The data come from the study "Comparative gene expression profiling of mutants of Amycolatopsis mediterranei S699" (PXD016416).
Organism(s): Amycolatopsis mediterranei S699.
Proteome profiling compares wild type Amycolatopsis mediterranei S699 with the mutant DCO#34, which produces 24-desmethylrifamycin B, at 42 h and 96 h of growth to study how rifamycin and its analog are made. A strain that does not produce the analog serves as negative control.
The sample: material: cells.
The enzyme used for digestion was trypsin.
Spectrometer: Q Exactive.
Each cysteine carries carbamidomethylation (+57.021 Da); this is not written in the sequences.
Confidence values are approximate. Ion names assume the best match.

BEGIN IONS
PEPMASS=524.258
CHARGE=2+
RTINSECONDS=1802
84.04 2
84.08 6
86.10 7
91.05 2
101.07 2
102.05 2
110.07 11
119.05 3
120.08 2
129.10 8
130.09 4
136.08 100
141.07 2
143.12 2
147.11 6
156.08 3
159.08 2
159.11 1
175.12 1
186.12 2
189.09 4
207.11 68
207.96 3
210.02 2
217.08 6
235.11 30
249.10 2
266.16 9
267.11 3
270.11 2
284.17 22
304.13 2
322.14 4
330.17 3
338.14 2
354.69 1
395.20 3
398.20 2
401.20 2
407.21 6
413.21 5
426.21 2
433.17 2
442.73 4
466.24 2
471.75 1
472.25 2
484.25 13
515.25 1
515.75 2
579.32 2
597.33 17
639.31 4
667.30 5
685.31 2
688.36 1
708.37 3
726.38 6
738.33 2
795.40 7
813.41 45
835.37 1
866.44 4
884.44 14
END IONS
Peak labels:
* 147.11 = y1 +K
* 284.17 = y2 +H
* 413.21 = y3 +E
* 484.25 = y4 +A
* 597.33 = y5 +L
* 726.38 = y6 +E
* 813.41 = y7 +S
* 407.21 = y7^2
* 884.44 = y8 +A
* 442.73 = y8^2
* 235.11 = b2 +YA
* 322.14 = b3 +S
* 129.10 = y1-18
* 130.09 = y1-17
* 266.16 = y2-18
* 395.20 = y3-18
* 466.24 = y4-18
* 579.32 = y5-18
* 708.37 = y6-18
* 354.69 = y6-18^2
* 795.40 = y7-18
* 398.20 = y7-18^2
* 866.44 = y8-18
* 304.13 = b3-18
* 433.17 = b4-18
* 207.11 = a2
* 515.25 = p-18^2
* 515.75 = p-17^2
* 141.07 = internal AS-18
* 159.08 = internal AS
* 189.09 = internal SE-28
* 217.08 = internal SE
* 249.10 = internal EH-18
* 267.11 = internal EH
* 330.17 = internal SEL
* 338.14 = internal AEH
* 401.20 = internal ASEL
* 84.04 = immonium E-18
* 84.08 = immonium K-17
* 86.10 = immonium L/I
* 102.05 = immonium E
* 110.07 = immonium H
* 136.08 = immonium Y
Peptide call: YASELAEHK
Reliability: firm, 99%
Also possible: none found
Calculated monoisotopic mass: 1046.5033 Da | Cleavages seen: 8 of 8 | Protein: Aminomethyltransferase (gcvT, A0A9R0U761) | Location: 30-38 | Organism: Amycolatopsis mediterranei | Precursor neutral mass: 1046.501 Da